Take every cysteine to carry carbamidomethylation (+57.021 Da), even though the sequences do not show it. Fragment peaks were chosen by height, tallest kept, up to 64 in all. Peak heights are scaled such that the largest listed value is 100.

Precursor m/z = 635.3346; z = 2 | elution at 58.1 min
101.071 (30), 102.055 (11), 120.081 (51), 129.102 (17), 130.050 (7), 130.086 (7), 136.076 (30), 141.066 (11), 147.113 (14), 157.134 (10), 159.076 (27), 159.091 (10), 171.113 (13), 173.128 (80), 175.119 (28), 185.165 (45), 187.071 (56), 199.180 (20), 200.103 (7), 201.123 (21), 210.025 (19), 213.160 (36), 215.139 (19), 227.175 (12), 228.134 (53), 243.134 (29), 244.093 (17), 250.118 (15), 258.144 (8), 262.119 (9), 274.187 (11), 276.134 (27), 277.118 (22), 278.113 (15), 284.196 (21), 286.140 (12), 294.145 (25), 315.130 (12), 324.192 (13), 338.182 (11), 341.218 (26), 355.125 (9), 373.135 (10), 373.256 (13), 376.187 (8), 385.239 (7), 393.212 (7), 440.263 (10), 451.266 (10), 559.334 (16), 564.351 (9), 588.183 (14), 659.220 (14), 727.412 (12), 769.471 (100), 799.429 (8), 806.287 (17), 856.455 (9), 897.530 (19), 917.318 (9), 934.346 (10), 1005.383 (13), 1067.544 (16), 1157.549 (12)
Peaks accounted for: 175.12 y1 +R; 274.19 y2 +V; 373.26 y3 +V; 559.33 y4 +W; 769.47 y6 +PI; 385.24 y6 2+; 897.53 y7 +Q; 187.07 b2 +GE; 244.09 b3 +G; 373.14 b4 +E; 355.13 b4-H2O; 159.08 a2; 315.13 int. GEQ; 101.07 Q immonium; 102.06 E immonium; 159.09 W immonium
Peptide: GEGEQPIWVVR
Estimated confidence: 99%
Modifications: none; Molecular formula: C57H88N16O17; Theoretical neutral mass: 1268.6513 Da; Intensity explained: 30%; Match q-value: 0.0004; Protein: Uncharacterized protein (PLOB_00011335, A0ABN8NC29); Species: Porites lobata; Observed mass: 1268.655 Da; Residues whose order the peaks leave open: G1-E2, P6-I7

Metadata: The specimen is from Porites lobata. Experimental condition: material: coral fragment; extract: host S9 post-mitochondrial protein fraction, tryptic digest. The enzyme used for digestion was trypsin. Spectra from Q Exactive, fragmentation method HCD.